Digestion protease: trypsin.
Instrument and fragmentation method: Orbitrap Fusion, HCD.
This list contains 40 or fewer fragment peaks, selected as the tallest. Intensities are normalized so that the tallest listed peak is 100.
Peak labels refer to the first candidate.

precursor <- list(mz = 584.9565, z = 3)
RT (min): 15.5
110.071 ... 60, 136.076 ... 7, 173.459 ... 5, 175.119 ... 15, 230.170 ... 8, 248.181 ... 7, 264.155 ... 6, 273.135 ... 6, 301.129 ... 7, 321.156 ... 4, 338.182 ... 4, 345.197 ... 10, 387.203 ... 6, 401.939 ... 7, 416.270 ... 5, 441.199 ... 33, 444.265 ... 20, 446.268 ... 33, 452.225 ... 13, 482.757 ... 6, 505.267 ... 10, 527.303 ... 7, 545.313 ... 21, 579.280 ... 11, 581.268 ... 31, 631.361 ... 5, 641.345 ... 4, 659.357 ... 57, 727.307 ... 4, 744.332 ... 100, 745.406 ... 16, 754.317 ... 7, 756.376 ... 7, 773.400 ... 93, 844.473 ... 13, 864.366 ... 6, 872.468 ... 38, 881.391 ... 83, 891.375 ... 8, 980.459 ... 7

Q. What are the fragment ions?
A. {"110.071": "immonium H", "136.076": "immonium Y", "175.119": "y(1)+", "230.170": "whole tag", "273.135": "internal HY-CO", "301.129": "internal HY", "321.156": "y(2)-NH3+", "338.182": "y(2)+", "345.197": "b(1)+", "416.270": "a(2)+", "441.199": "y(6)++", "444.265": "b(2)+", "452.225": "y(3)+", "505.267": "b(7)++", "527.303": "b(3)-H2O+", "545.313": "b(3)+", "579.280": "precursor-NH3+++", "581.268": "y(4)+", "631.361": "a(4)+", "641.345": "b(4)-H2O+", "659.357": "b(4)+", "727.307": "y(5)-NH3+", "744.332": "y(5)+", "745.406": "a(5)+", "756.376": "b(5)-NH3+", "773.400": "b(5)+", "844.473": "a(6)+", "864.366": "y(6)-NH3+", "872.468": "b(6)+", "881.391": "y(6)+", "980.459": "y(7)+"}

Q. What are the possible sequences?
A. (tmt)-DVTNNVHYENYR
Estimated probability: 99%